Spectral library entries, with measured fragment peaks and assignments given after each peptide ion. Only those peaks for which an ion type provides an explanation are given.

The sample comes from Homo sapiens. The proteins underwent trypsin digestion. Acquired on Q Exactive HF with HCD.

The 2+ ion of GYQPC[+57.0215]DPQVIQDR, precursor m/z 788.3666
101.071[58][immonium Q] 136.076[19][immonium Y] 175.119[22][y1] 193.097[68][a2] 221.093[26][b2]
230.097[6][int PC[+57.0215]-CO] 258.091[15][int PC[+57.0215]] 290.147[5][y2] 349.151[13][b3] 373.118[23][int PC[+57.0215]D]
418.204[16][y3] 531.290[24][y4] 614.297[29][y10++] 630.351[10][y5] 669.315[10][y11-H2O++]
855.468[95][y7] 970.490[18][y8] 1227.577[100][y10]
Assignment confidence: confident

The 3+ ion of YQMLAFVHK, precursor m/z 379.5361
101.071[3][immonium Q] 104.053[12][immonium M] 110.072[27][immonium H] 120.081[37][immonium F] 129.103[11][y1-H2O]
130.086[7][y1-NH3] 136.076[100][immonium Y] 147.113[10][y1] 157.134[4][int LA-CO] 185.128[3][int LA]
209.139[2][int VH-CO] 217.137[20][int ML-CO] 232.112[2][int QM-CO] 237.135[13][int VH] 245.132[4][int ML]
260.106[2][int QM] 265.659[4][y4++] 266.161[18][y2-H2O] 275.101[4][b2-NH3] 284.172[30][y2]
292.129[31][b2] 301.176[3][y5++] 383.241[11][y3] 384.200[6][int FVH] 423.171[13][b3]
455.242[3][int AFVH] 478.758[7][y8-NH3++] 530.310[16][y4] 601.347[21][y5] 714.428[8][y6]
Assignment confidence: confident

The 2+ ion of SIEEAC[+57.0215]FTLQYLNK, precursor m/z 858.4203
101.071[4][immonium Q] 102.056[5][immonium E] 120.081[15][immonium F] 129.102[22][y1-H2O] 130.087[9][y1-NH3]
133.044[8][immonium C(cam)] 136.076[14][immonium Y] 147.113[10][y1] 173.129[100][a2] 200.140[4][int LN-CO]
201.124[50][b2] 215.139[4][int TL] 228.135[4][int LN] 231.098[4][int EE-CO] 232.077[4][int AC[+57.0215]]
241.082[12][int EE-H2O] 242.149[6][int LQ] 244.130[10][y2-NH3] 259.093[16][int EE] 261.157[27][y2]
312.118[7][int EEA-H2O] 330.129[9][int EEA] 330.167[15][b3] 374.240[17][y3] 405.214[5][int LQY]
431.217[5][a4] 441.198[5][b4-H2O] 459.210[10][b4] 512.242[4][b5-H2O] 530.245[6][b5]
537.305[25][y4] 648.341[7][y5-NH3] 665.359[15][y5] 778.438[15][y6] 879.494[26][y7]
1026.568[26][y8] 1169.566[4][y9-NH3] 1186.595[27][y9] 1257.625[22][y10] 1386.667[15][y11]
Assignment confidence: confident

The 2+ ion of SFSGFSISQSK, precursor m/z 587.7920
101.071[15][immonium Q] 120.081[46][immonium F] 129.103[34][y1-H2O] 130.087[11][y1-NH3] 147.113[25][y1]
207.113[100][a2] 234.145[8][y2] 235.108[23][b2] 379.163[6][b4] 449.236[21][y4]
631.337[22][y6-H2O] 649.355[21][y6] 796.415[10][y7] 853.445[16][y8] 940.479[40][y9]
Assignment confidence: confident